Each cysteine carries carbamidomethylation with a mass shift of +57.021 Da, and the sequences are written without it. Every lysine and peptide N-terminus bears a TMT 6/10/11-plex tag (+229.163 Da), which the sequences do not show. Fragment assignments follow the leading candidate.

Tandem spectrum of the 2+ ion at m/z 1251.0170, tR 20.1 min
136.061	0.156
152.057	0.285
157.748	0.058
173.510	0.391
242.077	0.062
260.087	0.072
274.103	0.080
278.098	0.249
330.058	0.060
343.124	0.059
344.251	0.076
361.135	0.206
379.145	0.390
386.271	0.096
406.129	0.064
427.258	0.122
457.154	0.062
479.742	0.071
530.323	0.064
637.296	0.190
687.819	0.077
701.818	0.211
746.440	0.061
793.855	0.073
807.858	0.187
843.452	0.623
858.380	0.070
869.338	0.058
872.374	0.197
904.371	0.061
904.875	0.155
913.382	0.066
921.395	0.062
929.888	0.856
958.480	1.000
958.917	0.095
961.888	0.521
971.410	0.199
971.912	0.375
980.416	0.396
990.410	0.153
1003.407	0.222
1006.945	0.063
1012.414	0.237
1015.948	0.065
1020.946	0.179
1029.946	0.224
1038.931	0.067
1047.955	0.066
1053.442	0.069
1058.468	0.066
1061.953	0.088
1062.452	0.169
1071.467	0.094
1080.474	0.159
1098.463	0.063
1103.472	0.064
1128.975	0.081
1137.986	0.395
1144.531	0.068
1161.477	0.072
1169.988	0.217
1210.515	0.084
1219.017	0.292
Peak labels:
m/z 278.098: y3 +N[+0.9840]GS
m/z 379.145: y4 +T
m/z 386.271: b1 +R
m/z 530.323: b3 +SG
m/z 843.452: b6 +PTD
m/z 958.480: b7 +D
m/z 1144.531: b9 +GE
m/z 637.296: b10^2 +E
m/z 701.818: b11^2 +E
m/z 904.371: b14^2 +M[+15.9949]EE
m/z 961.888: b15^2 +D
m/z 1012.414: b16^2 +T
m/z 1061.953: b17^2 +V
m/z 1169.988: b19^2 +TN[+0.9840]
m/z 260.087: y3-H2O
m/z 361.135: y4-H2O
m/z 1003.407: b16-H2O^2
m/z 1053.442: b17-NH3^2
m/z 1103.472: b18-H2O^2
m/z 1161.477: b19-NH3^2
m/z 1219.017: prec-CH4SO^2
m/z 274.103: internal TN[+0.9840]G
m/z 406.129: internal EEM[+15.9949]
m/z 1062.452: b17^2 iso1
Peptide matches: {"RSGPTDDGEEEM[+15.9949]EEDTVTN[+0.9840]GS": "confident"}
Modifications: oxidation on M12 and deamidation on N19
Elemental formula: C94[13C]4H154N25[15N]O48S
Theoretical neutral mass: 2500.0234 Da
Observed mass: 2500.019 Da

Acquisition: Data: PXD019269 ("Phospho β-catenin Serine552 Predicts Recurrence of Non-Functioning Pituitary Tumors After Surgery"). Source species: Homo sapiens. For digestion, trypsin was used. Instrument: LTQ Orbitrap; fragmentation: HCD.